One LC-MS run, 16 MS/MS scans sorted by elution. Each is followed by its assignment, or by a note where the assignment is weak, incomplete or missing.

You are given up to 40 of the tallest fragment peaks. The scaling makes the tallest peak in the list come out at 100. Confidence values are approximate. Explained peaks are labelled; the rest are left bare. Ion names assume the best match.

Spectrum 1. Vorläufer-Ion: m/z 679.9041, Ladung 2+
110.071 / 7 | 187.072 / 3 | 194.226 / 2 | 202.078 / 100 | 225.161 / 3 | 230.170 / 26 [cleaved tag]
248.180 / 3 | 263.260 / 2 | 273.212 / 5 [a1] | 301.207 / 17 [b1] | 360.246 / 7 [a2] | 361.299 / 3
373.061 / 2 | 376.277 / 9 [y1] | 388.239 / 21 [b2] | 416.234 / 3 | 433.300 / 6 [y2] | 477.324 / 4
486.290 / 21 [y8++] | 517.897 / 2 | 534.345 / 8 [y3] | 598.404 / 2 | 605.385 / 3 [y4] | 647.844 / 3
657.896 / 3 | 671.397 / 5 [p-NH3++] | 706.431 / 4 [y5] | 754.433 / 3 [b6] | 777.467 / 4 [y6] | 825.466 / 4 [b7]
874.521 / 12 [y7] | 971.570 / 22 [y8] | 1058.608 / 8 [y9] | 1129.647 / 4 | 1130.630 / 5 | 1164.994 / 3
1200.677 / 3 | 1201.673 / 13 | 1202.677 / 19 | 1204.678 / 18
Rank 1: (tmt)-ASPPATATGK(tmt)
Match confidence: 99%
Next best: none found

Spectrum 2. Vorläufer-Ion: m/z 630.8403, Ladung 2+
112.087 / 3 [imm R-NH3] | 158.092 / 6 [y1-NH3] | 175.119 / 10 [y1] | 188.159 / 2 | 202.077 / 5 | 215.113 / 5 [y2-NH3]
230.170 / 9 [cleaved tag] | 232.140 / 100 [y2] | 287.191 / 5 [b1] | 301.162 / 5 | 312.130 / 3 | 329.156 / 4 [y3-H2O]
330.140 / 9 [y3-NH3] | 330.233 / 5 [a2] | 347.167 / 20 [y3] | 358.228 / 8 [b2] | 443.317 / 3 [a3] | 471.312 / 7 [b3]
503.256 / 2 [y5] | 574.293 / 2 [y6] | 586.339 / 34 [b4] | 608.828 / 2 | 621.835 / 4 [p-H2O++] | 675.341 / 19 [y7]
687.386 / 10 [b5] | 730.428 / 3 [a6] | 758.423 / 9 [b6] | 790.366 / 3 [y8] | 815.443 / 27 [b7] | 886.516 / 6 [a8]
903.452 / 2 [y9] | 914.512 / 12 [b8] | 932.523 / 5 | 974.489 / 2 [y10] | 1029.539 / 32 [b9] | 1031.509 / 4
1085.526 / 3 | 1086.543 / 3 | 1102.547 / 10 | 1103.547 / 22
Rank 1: (tmt)-GALDTAGVN(deam)GR
Match confidence: 99%
Next best: none found

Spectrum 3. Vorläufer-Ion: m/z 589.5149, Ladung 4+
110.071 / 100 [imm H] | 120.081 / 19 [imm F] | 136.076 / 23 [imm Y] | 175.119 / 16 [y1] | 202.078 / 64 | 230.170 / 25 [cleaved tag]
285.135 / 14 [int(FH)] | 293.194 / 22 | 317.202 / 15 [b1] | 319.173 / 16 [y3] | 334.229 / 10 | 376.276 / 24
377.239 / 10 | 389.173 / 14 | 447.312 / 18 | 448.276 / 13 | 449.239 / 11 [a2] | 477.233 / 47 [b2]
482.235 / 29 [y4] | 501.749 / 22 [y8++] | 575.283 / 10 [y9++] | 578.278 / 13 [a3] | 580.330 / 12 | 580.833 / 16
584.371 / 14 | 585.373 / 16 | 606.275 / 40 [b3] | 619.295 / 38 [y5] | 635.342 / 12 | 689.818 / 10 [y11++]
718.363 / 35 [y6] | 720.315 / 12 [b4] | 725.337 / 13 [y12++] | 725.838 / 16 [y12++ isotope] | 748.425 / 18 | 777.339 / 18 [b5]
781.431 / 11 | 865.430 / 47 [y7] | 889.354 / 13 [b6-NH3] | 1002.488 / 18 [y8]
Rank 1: (tmt)-SC(cam)ENGEANDFHFVHYGSR
Match confidence: 99%
Next best: none found

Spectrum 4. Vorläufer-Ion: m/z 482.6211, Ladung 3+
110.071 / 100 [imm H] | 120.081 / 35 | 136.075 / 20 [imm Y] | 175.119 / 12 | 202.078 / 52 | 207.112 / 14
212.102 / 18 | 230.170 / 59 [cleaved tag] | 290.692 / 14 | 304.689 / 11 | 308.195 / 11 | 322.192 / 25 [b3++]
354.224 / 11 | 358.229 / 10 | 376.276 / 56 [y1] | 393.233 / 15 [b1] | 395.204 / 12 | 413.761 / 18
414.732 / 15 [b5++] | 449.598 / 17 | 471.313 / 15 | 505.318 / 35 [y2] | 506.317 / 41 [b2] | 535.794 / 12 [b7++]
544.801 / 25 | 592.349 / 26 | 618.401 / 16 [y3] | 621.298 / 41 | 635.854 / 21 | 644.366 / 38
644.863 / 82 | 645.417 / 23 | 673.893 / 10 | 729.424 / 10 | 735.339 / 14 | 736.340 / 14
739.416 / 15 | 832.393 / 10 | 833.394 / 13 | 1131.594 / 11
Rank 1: (tmt)-YIHANLEK(tmt)
Match confidence: 99%
Next best: none found

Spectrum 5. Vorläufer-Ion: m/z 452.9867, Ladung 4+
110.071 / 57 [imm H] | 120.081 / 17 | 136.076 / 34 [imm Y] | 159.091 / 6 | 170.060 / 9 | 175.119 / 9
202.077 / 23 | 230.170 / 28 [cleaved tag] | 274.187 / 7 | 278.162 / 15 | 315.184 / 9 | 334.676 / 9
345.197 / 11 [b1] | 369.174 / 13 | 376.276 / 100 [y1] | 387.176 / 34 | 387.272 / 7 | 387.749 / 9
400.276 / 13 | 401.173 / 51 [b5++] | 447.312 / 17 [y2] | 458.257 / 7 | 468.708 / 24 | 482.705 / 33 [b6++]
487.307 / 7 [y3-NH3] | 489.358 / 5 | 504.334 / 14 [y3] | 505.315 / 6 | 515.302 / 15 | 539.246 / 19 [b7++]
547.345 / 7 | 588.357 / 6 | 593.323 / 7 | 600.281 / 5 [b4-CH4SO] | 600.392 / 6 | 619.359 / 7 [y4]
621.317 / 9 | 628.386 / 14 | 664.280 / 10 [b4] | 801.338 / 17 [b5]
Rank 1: (tmt)-DM(ox)GDHYLLN(deam)GAK(tmt)
Match confidence: 90%
Next best: none found

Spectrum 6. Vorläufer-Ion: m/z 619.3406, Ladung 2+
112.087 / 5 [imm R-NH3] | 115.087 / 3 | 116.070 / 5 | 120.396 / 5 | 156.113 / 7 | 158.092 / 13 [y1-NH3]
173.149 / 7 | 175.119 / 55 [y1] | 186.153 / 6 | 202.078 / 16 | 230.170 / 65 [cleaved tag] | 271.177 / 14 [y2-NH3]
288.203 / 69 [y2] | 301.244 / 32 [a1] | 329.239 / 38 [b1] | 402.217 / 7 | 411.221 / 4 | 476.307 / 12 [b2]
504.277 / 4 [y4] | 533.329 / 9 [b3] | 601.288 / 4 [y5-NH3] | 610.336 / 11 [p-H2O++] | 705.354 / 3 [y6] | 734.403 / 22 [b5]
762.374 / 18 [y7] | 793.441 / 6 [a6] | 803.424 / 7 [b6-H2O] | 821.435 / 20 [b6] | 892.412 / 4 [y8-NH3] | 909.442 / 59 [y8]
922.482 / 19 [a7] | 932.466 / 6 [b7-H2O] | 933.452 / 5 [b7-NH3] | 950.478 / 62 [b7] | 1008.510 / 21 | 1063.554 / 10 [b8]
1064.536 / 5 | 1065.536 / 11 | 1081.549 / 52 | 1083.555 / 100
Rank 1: (tmt)-VFGSNSELR
Match confidence: 99%
Next best: none found

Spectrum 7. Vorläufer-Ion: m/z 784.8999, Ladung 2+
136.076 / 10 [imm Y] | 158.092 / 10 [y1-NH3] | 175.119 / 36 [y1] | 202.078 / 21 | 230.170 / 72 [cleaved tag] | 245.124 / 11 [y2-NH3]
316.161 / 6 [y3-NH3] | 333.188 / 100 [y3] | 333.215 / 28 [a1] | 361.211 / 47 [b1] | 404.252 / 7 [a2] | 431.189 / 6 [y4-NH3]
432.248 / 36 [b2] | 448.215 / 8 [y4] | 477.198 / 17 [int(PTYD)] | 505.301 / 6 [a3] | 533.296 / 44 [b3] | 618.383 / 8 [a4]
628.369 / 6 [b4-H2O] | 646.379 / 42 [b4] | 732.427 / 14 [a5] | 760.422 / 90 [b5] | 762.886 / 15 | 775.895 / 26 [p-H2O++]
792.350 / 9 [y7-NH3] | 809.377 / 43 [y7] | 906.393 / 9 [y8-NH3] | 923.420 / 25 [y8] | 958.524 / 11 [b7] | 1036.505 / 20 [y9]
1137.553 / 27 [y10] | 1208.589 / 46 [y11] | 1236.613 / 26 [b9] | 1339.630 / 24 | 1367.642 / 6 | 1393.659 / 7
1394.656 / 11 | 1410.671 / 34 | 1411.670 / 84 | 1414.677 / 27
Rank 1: (tmt)-MATLNPTYDASR
Match confidence: 99%
Next best: none found

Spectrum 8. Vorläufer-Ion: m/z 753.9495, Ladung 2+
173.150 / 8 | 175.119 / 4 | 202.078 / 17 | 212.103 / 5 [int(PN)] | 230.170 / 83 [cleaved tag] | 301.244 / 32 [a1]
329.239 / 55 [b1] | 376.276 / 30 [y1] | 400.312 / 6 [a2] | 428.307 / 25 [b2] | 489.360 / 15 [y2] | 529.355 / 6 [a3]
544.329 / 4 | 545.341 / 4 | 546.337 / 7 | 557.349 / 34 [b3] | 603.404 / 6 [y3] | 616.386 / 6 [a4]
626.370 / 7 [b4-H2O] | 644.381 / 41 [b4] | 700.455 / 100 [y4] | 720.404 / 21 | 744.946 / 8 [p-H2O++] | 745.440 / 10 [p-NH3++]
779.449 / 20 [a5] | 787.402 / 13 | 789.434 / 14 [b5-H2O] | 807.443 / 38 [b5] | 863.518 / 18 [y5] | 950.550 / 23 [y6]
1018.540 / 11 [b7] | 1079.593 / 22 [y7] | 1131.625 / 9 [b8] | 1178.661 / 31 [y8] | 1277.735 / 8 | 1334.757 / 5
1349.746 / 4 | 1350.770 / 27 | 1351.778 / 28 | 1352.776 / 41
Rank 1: (tmt)-VVESYPNLK(tmt)
Match confidence: 99%
Next best: none found

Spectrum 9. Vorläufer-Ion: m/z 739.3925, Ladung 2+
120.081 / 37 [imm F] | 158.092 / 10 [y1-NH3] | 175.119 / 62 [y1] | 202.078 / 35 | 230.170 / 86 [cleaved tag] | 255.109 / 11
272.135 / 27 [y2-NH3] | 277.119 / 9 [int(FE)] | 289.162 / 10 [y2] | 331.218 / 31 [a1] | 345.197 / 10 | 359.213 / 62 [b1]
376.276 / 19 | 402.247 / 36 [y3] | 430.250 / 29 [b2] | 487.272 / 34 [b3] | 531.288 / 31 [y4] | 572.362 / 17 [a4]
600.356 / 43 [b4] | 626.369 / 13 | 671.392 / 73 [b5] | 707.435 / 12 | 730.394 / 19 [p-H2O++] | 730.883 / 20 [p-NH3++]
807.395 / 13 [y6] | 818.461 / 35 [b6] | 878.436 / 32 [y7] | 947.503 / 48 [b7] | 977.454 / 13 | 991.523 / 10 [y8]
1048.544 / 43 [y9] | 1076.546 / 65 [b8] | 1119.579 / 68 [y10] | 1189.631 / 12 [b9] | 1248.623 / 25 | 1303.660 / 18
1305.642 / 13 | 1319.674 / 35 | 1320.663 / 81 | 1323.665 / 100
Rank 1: (tmt)-EAGIAFEEINR
Match confidence: 99%
Next best: none found

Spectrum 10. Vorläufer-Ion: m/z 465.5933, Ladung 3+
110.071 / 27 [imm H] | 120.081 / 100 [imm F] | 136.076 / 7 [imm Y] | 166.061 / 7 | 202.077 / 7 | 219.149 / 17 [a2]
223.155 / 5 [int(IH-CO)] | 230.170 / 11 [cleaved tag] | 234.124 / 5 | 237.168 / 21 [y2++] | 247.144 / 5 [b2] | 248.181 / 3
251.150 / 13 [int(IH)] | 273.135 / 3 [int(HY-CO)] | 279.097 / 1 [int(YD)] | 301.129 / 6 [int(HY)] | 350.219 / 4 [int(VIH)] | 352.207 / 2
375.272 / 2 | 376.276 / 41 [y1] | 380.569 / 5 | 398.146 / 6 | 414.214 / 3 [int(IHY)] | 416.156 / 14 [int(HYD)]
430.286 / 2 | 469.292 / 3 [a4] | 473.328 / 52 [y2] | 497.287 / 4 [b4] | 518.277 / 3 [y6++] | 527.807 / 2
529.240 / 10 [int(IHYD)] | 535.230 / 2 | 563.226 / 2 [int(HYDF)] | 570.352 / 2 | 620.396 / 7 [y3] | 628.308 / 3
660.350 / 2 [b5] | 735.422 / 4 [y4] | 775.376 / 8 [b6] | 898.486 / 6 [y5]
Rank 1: FVIHYDFPK(tmt)
Match confidence: 99%
Next best: none found

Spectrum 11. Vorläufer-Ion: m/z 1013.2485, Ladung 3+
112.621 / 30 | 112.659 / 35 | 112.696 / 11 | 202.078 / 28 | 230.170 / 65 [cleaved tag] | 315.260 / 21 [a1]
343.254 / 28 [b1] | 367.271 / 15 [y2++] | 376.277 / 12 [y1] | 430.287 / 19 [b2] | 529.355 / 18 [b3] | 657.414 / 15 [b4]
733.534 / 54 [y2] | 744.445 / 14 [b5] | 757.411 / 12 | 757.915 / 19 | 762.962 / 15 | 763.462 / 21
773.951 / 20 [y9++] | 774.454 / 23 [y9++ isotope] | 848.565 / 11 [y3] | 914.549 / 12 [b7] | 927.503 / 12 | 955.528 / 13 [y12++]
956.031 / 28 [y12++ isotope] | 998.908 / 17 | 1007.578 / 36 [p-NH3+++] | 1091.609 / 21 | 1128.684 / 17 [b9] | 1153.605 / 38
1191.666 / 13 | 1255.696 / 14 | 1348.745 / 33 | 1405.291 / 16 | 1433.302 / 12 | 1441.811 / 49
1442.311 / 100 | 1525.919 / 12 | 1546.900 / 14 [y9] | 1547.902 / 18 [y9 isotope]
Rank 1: (tmt)-ISVQSIGLTPHEPLESHIDK(tmt)K(tmt) plus a sodium ion in place of a proton (+21.982 Da), site not determined
Match confidence: 90%
Next best: none found

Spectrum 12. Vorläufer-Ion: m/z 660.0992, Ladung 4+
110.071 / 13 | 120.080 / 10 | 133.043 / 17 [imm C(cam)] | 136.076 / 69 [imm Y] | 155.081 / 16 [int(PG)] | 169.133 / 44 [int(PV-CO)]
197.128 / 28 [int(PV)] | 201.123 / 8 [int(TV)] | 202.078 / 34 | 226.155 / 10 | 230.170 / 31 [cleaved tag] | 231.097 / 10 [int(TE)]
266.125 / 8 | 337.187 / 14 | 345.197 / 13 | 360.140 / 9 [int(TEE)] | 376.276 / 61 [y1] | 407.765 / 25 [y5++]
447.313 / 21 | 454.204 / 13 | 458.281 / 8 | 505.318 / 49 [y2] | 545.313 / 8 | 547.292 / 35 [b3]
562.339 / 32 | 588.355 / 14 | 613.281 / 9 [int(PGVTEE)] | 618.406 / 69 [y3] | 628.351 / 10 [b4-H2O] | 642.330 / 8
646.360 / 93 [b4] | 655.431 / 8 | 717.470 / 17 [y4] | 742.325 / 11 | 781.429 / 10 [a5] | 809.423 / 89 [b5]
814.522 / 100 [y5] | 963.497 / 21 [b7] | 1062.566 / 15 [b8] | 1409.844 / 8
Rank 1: (tmt)-ESTVYPGVTEEEC(cam)IPVLEK(tmt)
Match confidence: 99%
Next best: none found

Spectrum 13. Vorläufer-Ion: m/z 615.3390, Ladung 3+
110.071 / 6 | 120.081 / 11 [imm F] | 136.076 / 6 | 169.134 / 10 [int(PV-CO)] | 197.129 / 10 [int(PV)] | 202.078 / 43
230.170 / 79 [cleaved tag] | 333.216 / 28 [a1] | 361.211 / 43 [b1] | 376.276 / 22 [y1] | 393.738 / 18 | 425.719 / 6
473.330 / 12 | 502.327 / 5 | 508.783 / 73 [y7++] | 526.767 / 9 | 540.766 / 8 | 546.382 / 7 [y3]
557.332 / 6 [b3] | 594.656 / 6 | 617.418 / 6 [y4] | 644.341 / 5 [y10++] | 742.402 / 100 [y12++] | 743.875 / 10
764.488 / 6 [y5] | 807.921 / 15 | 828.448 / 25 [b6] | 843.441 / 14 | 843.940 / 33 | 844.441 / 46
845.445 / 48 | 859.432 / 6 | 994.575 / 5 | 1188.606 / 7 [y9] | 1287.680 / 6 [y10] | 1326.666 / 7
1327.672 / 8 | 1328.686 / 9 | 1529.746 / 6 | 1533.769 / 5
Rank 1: (tmt)-MPVVGDTEFAGLK(tmt) and a sodium ion in place of a proton (+21.982 Da), position not fixed by the fragments
Match confidence: 90%
Next best: none found

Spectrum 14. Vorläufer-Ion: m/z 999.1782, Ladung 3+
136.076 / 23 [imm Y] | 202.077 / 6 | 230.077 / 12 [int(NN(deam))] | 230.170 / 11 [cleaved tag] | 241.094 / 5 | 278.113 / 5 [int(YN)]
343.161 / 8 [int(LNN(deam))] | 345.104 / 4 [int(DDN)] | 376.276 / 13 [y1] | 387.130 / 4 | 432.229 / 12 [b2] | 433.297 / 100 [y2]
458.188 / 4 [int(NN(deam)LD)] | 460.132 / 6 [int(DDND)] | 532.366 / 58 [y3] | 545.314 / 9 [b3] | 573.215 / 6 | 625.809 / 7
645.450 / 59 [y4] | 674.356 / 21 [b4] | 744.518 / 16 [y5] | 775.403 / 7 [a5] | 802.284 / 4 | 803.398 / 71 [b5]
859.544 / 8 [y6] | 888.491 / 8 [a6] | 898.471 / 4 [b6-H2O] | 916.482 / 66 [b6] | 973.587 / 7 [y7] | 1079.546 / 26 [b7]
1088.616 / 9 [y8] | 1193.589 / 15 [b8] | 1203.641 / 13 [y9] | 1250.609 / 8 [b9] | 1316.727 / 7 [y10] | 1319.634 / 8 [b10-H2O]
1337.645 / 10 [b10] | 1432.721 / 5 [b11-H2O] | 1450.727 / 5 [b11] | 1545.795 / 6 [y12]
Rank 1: (tmt)-SDLEEIYNGSLNN(deam)LDDNDVLVGK(tmt)
Match confidence: 55%
Next best: (tmt)-SDLEEIYNGSLN(deam)NLDDNDVLVGK(tmt), probability 35%; (tmt)-SDLEEIYNGSLNNLDDNDVLVGK(tmt) at M+1, probability 5%

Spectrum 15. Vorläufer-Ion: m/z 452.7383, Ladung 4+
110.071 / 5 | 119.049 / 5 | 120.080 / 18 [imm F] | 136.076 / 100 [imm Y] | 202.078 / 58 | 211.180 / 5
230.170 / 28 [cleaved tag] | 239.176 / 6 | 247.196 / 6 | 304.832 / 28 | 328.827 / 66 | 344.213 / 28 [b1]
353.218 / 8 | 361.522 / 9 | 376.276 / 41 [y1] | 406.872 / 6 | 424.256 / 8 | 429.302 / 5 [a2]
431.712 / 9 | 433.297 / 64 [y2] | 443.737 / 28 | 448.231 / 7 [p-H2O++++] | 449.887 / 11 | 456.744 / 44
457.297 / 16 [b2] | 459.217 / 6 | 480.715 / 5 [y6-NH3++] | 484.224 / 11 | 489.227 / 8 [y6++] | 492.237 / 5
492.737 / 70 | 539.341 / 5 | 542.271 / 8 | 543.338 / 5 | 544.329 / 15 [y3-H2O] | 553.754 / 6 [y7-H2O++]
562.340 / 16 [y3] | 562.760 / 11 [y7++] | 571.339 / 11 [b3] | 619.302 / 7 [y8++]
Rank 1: (tmt)-NINLFDVYEGK(tmt) with a calcium ion in place of two protons (+37.947 Da) (unlocalised)
Match confidence: 90%
Next best: none found

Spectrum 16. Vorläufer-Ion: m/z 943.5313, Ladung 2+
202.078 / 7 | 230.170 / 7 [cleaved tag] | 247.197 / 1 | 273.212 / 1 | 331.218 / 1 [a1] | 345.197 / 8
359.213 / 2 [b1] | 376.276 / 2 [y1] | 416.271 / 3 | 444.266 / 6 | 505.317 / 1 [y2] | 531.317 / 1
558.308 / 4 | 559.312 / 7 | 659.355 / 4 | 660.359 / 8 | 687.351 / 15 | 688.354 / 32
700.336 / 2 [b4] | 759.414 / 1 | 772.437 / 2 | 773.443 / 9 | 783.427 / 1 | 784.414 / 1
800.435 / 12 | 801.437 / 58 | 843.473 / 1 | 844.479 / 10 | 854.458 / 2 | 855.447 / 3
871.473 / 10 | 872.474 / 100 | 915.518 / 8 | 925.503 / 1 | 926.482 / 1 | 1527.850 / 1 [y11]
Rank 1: (tmt)-EPEDIVNEIIEK(tmt)
Match confidence: 50%
Next best: none found

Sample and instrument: The sample was sourced from Chryseobacterium sp. P567. Proteins were digested with trypsin. Recorded with HCD fragmentation (instrument: Orbitrap Exploris 480).